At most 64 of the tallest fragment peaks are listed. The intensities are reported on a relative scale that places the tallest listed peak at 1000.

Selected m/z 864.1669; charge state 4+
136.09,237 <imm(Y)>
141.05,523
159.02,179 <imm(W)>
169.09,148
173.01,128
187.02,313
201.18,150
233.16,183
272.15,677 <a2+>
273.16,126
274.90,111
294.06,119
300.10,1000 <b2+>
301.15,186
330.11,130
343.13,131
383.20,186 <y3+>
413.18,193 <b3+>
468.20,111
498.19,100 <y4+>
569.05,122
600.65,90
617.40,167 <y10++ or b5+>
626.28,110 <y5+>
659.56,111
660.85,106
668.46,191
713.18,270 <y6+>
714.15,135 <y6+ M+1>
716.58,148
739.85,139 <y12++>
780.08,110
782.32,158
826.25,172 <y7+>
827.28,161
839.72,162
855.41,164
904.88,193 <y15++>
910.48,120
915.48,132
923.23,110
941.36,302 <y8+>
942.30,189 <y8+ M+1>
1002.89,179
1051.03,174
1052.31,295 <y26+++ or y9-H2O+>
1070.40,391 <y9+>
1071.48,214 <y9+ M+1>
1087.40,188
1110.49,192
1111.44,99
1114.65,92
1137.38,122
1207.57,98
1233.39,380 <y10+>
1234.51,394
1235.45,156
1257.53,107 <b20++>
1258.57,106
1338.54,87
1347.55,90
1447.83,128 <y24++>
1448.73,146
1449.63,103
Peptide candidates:
#1 LWLFGYDEQRQPLTVENMYEDISQDHVK, almost certain
Precursor error: +1.1 ppm
Backbone bonds with an ion: 13 of 27
Observed mass: 3452.638 Da

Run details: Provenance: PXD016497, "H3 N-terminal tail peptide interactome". Derived from Xenopus laevis. Conditions of this sample: material: egg extract; extract: biotinylated H3.3 N-terminal tail peptide pull-down, streptavidin beads. Digested with trypsin. MS/MS on Orbitrap Fusion, fragmentation by HCD. MS2 resolution: low (0.5 m/z tolerance).